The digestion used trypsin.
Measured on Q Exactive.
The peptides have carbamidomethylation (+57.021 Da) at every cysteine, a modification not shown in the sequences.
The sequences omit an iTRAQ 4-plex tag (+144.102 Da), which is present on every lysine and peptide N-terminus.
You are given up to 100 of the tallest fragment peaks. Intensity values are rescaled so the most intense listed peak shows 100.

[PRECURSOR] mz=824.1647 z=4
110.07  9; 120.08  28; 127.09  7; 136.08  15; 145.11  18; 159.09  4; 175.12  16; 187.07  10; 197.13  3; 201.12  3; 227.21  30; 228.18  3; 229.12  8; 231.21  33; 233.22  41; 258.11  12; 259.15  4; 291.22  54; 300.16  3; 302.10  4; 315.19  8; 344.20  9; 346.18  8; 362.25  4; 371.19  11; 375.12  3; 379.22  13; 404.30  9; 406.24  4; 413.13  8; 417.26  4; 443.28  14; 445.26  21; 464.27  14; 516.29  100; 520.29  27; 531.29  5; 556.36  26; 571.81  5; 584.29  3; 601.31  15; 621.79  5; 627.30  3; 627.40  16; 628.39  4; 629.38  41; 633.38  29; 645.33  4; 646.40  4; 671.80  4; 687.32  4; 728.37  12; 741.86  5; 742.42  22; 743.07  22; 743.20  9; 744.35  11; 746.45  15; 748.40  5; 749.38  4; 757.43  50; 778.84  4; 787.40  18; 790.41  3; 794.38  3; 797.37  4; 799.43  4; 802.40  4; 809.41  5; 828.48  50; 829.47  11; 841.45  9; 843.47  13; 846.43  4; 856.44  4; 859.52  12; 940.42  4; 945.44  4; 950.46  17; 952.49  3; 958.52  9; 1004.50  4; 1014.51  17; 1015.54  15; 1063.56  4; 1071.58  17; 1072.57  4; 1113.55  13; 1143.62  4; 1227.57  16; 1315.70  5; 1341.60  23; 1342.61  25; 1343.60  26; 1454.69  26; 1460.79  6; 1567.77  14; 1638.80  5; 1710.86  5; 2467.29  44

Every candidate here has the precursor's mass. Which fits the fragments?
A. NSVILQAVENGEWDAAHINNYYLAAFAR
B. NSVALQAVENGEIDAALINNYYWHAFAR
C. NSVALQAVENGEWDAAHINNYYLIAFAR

Pick B, NSVALQAVENGEIDAALINNYYWHAFAR.

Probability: 99%
Ion assignments: 516.29 -> b4, 828.48 -> b7, 757.43 -> b6, 629.38 -> b5, 120.08 -> F immonium, 1454.69 -> y11, 1342.61 -> y10 isotope, 1341.60 -> y10, 445.26 -> b3, 787.40 -> y6, 145.11 -> tag ion, 950.46 -> y7, 1227.57 -> y9, 175.12 -> y1, 136.08 -> Y immonium, 1567.77 -> y12, 464.27 -> y4, 1113.55 -> y8, 258.11 -> int DAA, 371.19 -> int IDAA, 110.07 -> H immonium, 346.18 -> b2, 1638.80 -> y13, 417.26 -> a3, 846.43 -> y22^3+, 259.15 -> b1, 159.09 -> W immonium, 584.29 -> y5-NH3, 300.16 -> int AVE